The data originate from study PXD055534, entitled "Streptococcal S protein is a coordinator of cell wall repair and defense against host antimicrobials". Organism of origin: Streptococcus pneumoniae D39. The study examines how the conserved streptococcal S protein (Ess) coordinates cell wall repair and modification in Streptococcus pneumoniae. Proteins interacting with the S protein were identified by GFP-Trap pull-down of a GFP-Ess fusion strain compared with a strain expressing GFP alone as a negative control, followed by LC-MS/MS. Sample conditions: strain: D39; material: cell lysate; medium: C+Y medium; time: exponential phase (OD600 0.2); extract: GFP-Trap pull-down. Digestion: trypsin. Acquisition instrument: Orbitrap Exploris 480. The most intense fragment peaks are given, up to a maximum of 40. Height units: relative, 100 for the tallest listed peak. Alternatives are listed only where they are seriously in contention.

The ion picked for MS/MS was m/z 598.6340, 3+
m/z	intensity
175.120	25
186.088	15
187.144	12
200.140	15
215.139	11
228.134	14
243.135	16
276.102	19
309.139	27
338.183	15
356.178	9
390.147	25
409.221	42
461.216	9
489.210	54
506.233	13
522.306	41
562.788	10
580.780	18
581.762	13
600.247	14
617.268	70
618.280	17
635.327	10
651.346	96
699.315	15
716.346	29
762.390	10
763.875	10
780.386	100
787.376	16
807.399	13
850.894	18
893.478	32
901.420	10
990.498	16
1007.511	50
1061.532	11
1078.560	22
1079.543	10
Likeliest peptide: M[Oxidation]QNVQVANLEEIAYR [firm, 99%]
Mass error: +1.3 ppm | Backbone bonds with an ion: 13 of 14 | Protein: Glucose-1-phosphate thymidylyltransferase (cps2L, Q9ZIH6) | Protein's organism: Streptococcus pneumoniae | Residues whose order the peaks leave open: M1-Q2
What each peak is: {"175.120": "y1", "338.183": "y2", "409.221": "y3", "522.306": "y4", "651.346": "y5", "780.386": "y6", "893.478": "y7", "1007.511": "y8", "1078.560": "y9", "276.102": "b2", "390.147": "b3", "489.210": "b4", "617.268": "b5", "716.346": "b6", "787.376": "b7", "901.420": "b8", "762.390": "y6-H2O", "990.498": "y8-NH3", "1061.532": "y9-NH3", "600.247": "b5-NH3", "699.315": "b6-NH3", "1079.543": "b10-CH4SO", "461.216": "a4", "186.088": "internal AN", "200.140": "internal VQ-CO", "215.139": "internal LE-CO", "228.134": "internal VQ", "243.135": "internal LE"}